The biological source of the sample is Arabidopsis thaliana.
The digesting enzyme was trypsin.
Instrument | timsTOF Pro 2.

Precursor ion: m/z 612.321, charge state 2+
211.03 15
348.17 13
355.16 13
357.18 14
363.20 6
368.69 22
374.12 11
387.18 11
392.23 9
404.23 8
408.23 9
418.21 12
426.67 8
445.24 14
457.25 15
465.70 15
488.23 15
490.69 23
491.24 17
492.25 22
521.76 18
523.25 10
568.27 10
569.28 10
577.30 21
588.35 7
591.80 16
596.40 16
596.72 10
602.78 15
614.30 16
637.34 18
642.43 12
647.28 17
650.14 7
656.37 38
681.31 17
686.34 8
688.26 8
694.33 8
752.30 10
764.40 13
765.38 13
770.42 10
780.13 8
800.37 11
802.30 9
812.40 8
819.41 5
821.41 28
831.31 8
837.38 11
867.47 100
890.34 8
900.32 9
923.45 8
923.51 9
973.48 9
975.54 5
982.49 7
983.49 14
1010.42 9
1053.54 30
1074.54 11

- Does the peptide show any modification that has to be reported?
  No, nothing to report.

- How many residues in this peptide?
  The peptide is 12 residues long.

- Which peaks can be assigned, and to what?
  656.37 is y6, 770.42 is y7, 867.47 is y8, 982.49 is y9, 1053.54 is y10, 357.18 is b4, 568.27 is b6, 764.40 is b8

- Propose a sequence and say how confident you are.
    AVADPNPVIDGR: 0.99